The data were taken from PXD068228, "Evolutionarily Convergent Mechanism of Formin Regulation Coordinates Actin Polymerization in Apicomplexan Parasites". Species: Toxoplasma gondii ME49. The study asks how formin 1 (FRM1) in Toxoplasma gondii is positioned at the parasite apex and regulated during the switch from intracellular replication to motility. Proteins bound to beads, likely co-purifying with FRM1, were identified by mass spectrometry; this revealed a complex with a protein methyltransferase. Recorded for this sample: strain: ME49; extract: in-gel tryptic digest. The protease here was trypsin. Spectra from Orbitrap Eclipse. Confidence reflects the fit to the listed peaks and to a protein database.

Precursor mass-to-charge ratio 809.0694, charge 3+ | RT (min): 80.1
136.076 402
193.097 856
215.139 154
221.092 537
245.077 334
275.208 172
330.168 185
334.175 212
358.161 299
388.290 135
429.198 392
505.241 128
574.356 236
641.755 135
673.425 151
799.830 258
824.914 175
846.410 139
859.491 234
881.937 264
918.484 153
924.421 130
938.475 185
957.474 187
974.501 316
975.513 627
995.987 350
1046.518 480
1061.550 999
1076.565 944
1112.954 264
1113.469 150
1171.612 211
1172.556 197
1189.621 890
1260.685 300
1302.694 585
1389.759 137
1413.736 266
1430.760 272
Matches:
  GYLTDLNSMQLQSDADVADIKK (confidence 0.99)
Elemental formula: C103H169N27O38S | Precursor mass error: +0.9 ppm | Matched intensity: 66% | Cleavages seen: 16 of 21 | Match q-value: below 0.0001 | Taxon: Toxoplasma gondii | Measured neutral mass: 2424.186 Da
Identified fragments:
136.076,immonium Y
193.097,a2
215.139,LT internal
221.092,b2
275.208,y2
330.168,LTD internal
334.175,b3
388.290,y3
574.356,y5
673.425,y6
824.914,y15++
846.410,b8-H2O
859.491,y8
881.937,y16++
938.475,y17++
957.474,y9-NH3
974.501,y9
995.987,y18++
1046.518,y19++
1061.550,y10
1171.612,y11-H2O
1189.621,y11
1302.694,y12
1413.736,y13-NH3
1430.760,y13
Probably mixed in: DEIALTGTDVELVSR, charge 2, m/z 809.42; its peaks: b2 245.077, b3 358.161, b4 429.198, y8 918.484, y9 975.513, y10 1076.565, y12 1260.685